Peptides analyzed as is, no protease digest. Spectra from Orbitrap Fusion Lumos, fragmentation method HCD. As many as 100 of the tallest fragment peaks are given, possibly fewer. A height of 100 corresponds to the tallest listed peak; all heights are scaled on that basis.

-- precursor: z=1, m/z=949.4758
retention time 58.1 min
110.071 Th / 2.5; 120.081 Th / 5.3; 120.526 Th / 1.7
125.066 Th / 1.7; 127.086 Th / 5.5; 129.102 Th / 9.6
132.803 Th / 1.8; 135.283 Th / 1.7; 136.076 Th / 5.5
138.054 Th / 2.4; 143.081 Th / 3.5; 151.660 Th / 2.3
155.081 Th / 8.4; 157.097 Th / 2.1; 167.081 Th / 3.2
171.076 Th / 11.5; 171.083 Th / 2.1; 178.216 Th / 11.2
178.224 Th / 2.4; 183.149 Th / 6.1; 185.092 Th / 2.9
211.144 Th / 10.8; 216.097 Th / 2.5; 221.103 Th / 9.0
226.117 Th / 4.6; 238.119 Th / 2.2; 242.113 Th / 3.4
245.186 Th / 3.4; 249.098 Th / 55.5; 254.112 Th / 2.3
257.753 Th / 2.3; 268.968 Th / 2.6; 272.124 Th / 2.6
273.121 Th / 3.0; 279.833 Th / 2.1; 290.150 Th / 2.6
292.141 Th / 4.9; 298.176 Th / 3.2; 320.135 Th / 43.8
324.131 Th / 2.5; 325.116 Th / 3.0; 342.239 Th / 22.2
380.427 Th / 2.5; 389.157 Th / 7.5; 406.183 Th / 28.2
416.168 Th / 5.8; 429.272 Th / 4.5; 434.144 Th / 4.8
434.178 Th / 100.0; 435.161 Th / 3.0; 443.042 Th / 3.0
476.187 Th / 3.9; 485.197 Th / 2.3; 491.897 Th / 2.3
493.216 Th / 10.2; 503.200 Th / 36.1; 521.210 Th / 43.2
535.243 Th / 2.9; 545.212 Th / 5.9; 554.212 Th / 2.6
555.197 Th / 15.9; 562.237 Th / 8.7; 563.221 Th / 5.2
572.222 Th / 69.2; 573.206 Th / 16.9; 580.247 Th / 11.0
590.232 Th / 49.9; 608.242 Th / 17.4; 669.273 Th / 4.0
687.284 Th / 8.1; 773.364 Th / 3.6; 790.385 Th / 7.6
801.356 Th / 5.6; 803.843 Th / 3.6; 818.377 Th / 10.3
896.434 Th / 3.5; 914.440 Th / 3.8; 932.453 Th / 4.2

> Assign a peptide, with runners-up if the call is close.
[Gln->pyro-Glu]-QHANSSPLL
Estimated confidence: high, 99%
Next best: n/a

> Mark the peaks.
y(2) (245.186), y(3) (342.239), y(4) (429.272), b(2) (249.098), b(3) (320.135), b(4) (434.178), b(5) (521.210), b(6) (608.242), b(8) (818.377), b(4)-18 (416.168), b(5)-18 (503.200), b(6)-18 (590.232), b(7)-18 (687.284), b(8)-17 (801.356), a(2) (221.103), a(3) (292.141), a(4) (406.183), a(5) (493.216), a(6) (580.247), a(8) (790.385), precursor-17 (932.453), SP-28 internal (157.097), SP-18 internal (167.081), PL-28 internal (183.149), SP internal (185.092), PL internal (211.144), SSP-18 internal (254.112), SSP internal (272.124), ANS internal (273.121), SPL internal (298.176), imm(H) (110.071)

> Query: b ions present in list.
b2, b3, b4, b5, b6 and b8.